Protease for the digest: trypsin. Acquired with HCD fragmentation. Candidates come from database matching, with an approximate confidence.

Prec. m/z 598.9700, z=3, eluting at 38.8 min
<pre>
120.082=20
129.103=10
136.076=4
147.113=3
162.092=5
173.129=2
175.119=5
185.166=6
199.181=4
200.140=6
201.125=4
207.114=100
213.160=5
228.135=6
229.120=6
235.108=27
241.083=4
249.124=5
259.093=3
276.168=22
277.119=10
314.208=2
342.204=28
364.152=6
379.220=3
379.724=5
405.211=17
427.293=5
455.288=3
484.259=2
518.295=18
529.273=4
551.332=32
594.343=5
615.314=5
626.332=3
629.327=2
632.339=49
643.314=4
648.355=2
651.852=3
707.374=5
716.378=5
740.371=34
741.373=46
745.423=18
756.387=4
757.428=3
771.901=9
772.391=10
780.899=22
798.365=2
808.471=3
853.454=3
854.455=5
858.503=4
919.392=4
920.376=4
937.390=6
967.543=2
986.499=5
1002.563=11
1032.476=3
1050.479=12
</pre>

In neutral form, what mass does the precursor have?
With 1.00728 as the proton mass, (m/z − 1.00728) × 3 = 1793.888 Da.

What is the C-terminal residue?
Arginine, R.

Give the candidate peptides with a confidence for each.
SFEEN(deam)GKGSIINLETR [secure]

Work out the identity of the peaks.
y1 175.12, y2 276.17, y3 405.21, y4 518.30, y5 632.34, y6 745.42, y7 858.50, y9 1002.56, y11++ 594.34, y12++ 651.85, y13++ 716.38, y14++ 780.90, b2 235.11, b3 364.15, b9 937.39, b10 1050.48, y5-NH3 615.31, y13-H2O++ 707.37, y14-H2O++ 771.90, y14-NH3++ 772.39, b10-H2O 1032.48, a2 207.11, internal-SI-CO 173.13, internal-IN-CO 200.14, internal-SI 201.13, internal-IN 228.14, internal-EE-H2O 241.08, internal-FE-CO 249.12, internal-EE 259.09, internal-FE 277.12, internal-SII 314.21, F immonium 120.08